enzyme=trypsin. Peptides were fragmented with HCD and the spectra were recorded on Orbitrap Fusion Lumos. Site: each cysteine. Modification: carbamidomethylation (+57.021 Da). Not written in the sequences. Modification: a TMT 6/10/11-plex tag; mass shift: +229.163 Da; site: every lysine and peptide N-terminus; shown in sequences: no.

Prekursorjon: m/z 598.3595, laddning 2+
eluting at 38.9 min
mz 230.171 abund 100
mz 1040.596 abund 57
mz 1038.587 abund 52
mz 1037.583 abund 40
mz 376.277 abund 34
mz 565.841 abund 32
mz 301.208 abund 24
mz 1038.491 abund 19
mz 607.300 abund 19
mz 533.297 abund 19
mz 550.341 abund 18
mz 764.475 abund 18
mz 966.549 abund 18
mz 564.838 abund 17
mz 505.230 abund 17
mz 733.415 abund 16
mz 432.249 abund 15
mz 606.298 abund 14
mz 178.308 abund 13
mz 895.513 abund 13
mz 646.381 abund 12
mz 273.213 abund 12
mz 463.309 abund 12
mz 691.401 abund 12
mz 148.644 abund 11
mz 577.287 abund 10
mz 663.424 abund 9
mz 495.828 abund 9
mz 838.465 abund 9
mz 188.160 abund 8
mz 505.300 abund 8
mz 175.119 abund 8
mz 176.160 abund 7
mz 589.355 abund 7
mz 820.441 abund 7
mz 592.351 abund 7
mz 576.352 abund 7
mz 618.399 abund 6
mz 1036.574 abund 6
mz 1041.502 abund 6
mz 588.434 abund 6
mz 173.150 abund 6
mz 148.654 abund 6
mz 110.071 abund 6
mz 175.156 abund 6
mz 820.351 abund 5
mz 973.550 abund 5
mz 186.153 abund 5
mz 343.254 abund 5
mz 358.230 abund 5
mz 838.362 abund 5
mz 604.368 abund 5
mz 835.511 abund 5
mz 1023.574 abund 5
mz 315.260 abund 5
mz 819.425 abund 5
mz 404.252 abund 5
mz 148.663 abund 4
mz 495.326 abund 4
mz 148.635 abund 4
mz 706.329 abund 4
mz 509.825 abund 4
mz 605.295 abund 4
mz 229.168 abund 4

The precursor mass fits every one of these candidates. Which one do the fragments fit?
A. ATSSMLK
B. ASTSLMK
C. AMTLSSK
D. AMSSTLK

C
The b and y ions that match come to 4 for A, 4 for B, 12 for C and 6 for D.

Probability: 99%
Identified fragments: 230.171 [intact tag], 273.213 [a1], 301.208 [b1], 376.277 [y1], 404.252 [a2], 432.249 [b2], 463.309 [y2], 505.300 [a3], 533.297 [b3], 550.341 [y3], 589.355 [precursor-H2O++], 646.381 [b4], 663.424 [y4], 733.415 [b5], 764.475 [y5], 820.441 [b6], 895.513 [y6]